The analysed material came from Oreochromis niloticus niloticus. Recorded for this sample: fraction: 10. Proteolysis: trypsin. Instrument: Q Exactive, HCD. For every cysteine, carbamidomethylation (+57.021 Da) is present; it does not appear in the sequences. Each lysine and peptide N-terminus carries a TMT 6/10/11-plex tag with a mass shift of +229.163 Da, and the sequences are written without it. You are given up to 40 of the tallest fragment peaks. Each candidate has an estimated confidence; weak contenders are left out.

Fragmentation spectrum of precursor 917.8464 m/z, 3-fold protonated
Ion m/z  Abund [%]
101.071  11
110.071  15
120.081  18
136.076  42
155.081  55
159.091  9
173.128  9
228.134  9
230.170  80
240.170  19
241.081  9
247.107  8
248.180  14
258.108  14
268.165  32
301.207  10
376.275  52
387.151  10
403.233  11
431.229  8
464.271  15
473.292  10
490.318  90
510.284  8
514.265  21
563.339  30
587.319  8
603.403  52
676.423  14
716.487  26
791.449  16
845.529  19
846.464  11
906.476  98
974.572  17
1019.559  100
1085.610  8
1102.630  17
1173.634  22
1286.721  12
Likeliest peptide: AYVIDDLPGLYTVQEELINK - 0.99
Mods: only the fixed ones | Monoisotopic mass: 2750.5148 Da | Precursor mass error: +0.9 ppm | Matched intensity: 85% | Bond coverage: 16 of 19 | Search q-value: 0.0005 | From protein: Collagen type VI alpha 3 chain (COL6A3, A0A669BIT2) | Neutral mass: 2750.517 Da | Order not shown by the fragments: P8-G9, Y11-V13
Annotated peaks: 101.071: imm Q | 136.076: imm Y | 155.081: internal-PG | 228.134: internal-VQ | 230.170: cleaved tag | 258.108: internal-QE | 268.165: internal-LPG | 301.207: b1 | 376.275: y1 | 387.151: internal-QEE | 431.229: internal-PGLY | 464.271: b2 | 473.292: y2-NH3 | 490.318: y2 | 563.339: b3 | 603.403: y3 | 676.423: b4 | 716.487: y4 | 791.449: b5 | 845.529: y5 | 906.476: b6 | 974.572: y6 | 1019.559: b7 | 1085.610: y7-NH3 | 1102.630: y7 | 1173.634: b9 | 1286.721: b10